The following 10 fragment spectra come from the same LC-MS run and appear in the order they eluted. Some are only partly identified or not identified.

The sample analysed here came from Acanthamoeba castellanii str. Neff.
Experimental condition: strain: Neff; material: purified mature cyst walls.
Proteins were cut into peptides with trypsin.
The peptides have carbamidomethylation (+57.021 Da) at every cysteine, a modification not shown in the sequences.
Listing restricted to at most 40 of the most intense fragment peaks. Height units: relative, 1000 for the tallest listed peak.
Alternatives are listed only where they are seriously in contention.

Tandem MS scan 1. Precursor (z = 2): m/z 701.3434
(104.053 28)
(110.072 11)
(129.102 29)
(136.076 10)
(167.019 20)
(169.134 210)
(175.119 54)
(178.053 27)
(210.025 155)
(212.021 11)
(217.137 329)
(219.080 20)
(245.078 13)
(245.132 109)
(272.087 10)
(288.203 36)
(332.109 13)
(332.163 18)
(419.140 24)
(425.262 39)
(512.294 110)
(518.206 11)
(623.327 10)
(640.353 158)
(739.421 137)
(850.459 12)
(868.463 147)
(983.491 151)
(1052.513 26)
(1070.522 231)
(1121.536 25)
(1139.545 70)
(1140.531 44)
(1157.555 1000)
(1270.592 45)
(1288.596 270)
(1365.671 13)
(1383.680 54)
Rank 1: IMSSDEVQSHLR
Reliability: 75%
Annotation:
104.053: M immonium
110.072: H immonium
175.119: y1
217.137: a2
219.080: internal MS
245.078: internal DE
245.132: b2
288.203: y2
332.109: internal SDE
332.163: b3
419.140: internal SSDE
425.262: y3
512.294: y4
623.327: y5-NH3
640.353: y5
739.421: y6
850.459: y7-H2O
868.463: y7
983.491: y8
1052.513: y9-H2O
1070.522: y9
1139.545: y10-H2O
1140.531: y10-NH3
1157.555: y10
1270.592: y11-H2O
1288.596: y11

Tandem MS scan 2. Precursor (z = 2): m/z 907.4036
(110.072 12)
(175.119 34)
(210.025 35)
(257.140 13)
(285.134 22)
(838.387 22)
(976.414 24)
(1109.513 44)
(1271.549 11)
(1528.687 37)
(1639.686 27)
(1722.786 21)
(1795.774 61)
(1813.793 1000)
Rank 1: HFSGLSSETNVDYSNR isolated at M+1
Reliability: 45%
Other candidates: HFSGLSSETNVDYSN[+0.9840]R (confidence 25%); HFSGLSSETN[+0.9840]VDYSNR (confidence 15%)
Either deamidation, or the instrument picked a heavier isotope.
Annotation for the leading candidate:
110.072: H immonium
175.119: y1
257.140: a2
285.134: b2
838.387: y15++
1271.549: y11
1528.687: y14

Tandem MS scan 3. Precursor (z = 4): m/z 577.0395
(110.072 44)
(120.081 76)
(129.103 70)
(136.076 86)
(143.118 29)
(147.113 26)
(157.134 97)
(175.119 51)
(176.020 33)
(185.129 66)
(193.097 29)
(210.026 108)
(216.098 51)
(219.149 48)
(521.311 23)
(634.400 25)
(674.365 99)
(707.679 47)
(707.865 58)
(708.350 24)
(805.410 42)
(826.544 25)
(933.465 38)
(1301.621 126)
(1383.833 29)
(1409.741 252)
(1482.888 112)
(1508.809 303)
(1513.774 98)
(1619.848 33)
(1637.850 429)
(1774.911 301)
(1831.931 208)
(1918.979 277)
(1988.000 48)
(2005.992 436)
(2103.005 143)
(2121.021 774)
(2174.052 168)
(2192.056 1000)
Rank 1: IADSSGHEVGYIREESSLISR
Reliability: 75%
Annotation:
110.072: H immonium
136.076: Y immonium
157.134: a2
175.119: y1
185.129: b2
707.679: y19+++
1409.741: y12
1508.809: y13
1619.848: y14-H2O
1637.850: y14
1774.911: y15
1831.931: y16
1918.979: y17
1988.000: y18-H2O
2005.992: y18
2103.005: y19-H2O
2121.021: y19
2174.052: y20-H2O
2192.056: y20

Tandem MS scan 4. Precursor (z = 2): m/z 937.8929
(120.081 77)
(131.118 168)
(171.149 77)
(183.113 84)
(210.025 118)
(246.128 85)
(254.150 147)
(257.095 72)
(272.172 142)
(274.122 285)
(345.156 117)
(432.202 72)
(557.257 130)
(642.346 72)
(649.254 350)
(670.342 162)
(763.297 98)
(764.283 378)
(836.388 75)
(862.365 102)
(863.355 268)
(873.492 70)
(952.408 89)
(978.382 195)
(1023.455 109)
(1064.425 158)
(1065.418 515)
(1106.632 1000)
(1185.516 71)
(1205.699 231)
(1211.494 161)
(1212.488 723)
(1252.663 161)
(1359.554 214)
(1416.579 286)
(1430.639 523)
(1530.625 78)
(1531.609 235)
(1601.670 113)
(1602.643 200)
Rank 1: LCANGFFSDVN[+0.9840]GCCPR
Reliability: 90%
Annotation:
120.081: F immonium
246.128: a2
272.172: y2
274.122: b2
345.156: b3
432.202: y3
649.254: y5
764.283: y6
863.355: y7
978.382: y8
1065.418: y9
1212.488: y10
1359.554: y11
1416.579: y12
1530.625: y13
1601.670: y14

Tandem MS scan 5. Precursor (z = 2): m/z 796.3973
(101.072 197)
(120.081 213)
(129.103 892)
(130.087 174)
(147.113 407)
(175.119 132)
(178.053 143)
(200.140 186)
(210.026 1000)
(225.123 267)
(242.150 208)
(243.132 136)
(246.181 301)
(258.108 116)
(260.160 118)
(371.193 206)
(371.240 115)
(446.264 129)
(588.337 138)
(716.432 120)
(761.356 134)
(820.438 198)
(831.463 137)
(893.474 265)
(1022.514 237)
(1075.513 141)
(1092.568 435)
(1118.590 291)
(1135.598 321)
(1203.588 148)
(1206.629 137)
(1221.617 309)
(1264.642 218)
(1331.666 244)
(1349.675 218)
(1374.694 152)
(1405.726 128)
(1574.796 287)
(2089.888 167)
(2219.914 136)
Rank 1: VDEEGQIATAMSLAR isolated at M+1
Reliability: 65%
Annotation:
101.072: Q immonium
175.119: y1
446.264: y4
820.438: y8
1118.590: y11

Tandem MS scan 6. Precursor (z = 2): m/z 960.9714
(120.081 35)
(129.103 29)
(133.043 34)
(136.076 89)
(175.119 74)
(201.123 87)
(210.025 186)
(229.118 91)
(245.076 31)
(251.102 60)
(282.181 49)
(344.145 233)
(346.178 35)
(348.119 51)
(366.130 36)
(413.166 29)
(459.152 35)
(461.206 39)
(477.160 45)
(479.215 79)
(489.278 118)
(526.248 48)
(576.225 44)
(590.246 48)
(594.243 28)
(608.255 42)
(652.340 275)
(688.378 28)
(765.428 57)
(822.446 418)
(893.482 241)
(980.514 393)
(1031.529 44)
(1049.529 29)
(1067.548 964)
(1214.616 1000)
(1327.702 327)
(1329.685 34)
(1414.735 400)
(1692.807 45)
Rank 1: none found

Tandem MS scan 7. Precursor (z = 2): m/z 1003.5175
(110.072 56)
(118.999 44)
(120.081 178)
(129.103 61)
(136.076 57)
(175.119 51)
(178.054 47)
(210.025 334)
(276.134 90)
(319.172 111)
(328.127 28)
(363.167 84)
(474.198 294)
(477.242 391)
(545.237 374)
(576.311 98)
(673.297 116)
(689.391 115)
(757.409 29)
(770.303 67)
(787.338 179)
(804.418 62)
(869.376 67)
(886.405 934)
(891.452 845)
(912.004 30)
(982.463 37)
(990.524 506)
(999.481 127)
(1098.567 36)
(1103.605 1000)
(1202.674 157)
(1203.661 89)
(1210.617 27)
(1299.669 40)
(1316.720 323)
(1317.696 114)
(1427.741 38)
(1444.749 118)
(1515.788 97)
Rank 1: QSFQAQNVLVSDLVGTSGR
Reliability: 98%
Annotation:
120.081: F immonium
175.119: y1
276.134: internal FQ
319.172: y3
363.167: b3
474.198: b4-NH3
477.242: y5
545.237: b5-NH3
576.311: y6
673.297: b6-NH3
689.391: y7
787.338: b7-NH3
804.418: y8
886.405: b8-NH3
891.452: y9
990.524: y10
999.481: b9-NH3
1098.567: b10-NH3
1103.605: y11
1202.674: y12
1316.720: y13
1427.741: y14-NH3

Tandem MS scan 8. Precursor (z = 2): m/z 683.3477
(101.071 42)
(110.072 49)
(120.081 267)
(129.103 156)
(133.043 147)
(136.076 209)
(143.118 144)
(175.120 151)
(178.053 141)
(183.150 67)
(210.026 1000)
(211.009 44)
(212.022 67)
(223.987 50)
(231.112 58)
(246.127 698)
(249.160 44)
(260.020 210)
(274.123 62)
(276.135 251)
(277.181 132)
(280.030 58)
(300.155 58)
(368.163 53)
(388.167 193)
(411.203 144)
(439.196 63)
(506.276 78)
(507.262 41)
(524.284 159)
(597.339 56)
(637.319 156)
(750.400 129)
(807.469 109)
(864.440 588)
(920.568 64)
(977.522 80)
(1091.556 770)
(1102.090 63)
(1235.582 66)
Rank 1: CINLNLMSLMR isolated at M+1
Reliability: 99%
Annotation:
133.043: a1
175.120: y1
246.127: a2
274.123: b2
388.167: b3
506.276: y4
637.319: y5
750.400: y6
864.440: y7
977.522: y8
1091.556: y9

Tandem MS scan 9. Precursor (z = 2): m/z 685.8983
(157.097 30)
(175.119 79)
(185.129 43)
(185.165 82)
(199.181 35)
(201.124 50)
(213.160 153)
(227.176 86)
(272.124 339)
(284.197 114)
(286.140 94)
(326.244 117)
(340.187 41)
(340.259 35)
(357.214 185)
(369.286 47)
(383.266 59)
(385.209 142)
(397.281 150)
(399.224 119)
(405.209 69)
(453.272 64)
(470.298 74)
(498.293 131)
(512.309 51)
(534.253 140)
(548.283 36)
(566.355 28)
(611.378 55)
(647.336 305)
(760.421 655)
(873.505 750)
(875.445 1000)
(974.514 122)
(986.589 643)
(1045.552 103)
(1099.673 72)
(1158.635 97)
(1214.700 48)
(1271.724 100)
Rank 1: none found

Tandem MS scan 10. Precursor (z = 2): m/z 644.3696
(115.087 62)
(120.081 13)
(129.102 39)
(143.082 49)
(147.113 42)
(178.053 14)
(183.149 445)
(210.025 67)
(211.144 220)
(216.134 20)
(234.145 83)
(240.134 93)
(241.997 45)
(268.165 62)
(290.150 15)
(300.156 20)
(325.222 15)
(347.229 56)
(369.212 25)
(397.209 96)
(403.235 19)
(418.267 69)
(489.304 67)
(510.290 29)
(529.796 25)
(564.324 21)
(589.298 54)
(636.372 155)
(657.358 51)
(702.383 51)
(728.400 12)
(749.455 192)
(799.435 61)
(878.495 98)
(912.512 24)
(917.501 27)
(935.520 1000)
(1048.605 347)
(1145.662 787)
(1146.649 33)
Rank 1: AAPLGELFAALSK
Reliability: 99%
Annotation:
115.087: a2
120.081: F immonium
129.102: y1-H2O
143.082: b2
147.113: y1
183.149: internal PL-CO
211.144: internal PL
216.134: y2-H2O
234.145: y2
240.134: b3
268.165: internal PLG
290.150: internal FAA
300.156: internal LGE
347.229: y3
397.209: internal PLGE
403.235: internal LFAA
418.267: y4
489.304: y5
510.290: internal PLGEL
564.324: y11-H2O++
636.372: y6
657.358: internal PLGELF
749.455: y7
799.435: b8
878.495: y8
917.501: y9-H2O
935.520: y9
1048.605: y10
1145.662: y11